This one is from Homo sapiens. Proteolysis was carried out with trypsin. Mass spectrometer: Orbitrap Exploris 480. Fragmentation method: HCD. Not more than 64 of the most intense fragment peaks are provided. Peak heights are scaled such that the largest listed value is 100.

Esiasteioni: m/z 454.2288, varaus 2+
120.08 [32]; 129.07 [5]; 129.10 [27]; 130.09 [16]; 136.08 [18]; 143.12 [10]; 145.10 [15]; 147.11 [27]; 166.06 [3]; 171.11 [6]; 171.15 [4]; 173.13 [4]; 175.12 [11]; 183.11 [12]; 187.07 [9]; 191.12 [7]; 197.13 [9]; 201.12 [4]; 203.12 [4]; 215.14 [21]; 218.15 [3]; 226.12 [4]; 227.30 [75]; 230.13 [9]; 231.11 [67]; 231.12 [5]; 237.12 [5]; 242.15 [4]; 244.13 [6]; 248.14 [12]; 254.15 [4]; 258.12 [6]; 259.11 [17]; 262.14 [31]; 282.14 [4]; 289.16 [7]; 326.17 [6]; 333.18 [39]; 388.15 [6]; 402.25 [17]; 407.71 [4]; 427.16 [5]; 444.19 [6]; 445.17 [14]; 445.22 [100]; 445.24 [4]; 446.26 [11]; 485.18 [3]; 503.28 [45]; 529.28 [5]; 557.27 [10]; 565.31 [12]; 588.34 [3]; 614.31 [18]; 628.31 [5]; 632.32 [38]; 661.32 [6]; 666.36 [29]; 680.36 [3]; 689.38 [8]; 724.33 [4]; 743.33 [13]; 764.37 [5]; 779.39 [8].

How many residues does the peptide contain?
8 amino acid residues.

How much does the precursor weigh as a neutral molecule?
906.443 Da [(m/z − 1.00728) × 2].

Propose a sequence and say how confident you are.
- QFEGLADK - 0.99

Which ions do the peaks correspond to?
120.08 = imm. F; 129.10 = y(1)-H2O+; 130.09 = y(1)-NH3+; 143.12 = int. GL-CO; 147.11 = y(1)+; 171.11 = int. GL; 187.07 = int. EG; 242.15 = int. GLA; 244.13 = y(2)-H2O+; 248.14 = a(2)+; 258.12 = b(2)-H2O+; 259.11 = b(2)-NH3+; 262.14 = y(2)+; 333.18 = y(3)+; 388.15 = b(3)-NH3+; 444.19 = b(4)-H2O+; 445.17 = b(4)-NH3+; 445.22 = prec-H2O++; 446.26 = y(4)+; 503.28 = y(5)+; 557.27 = b(5)-H2O+; 614.31 = y(6)-H2O+; 628.31 = b(6)-H2O+; 632.32 = y(6)+; 743.33 = b(7)-H2O+; 779.39 = y(7)+

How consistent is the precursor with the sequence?
The mass error is -1.8 ppm, as the calculated m/z is 454.2296.

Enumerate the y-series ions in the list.
y1, y2, y3, y4, y5, y6 and y7.

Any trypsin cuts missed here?
Missed sites: 0.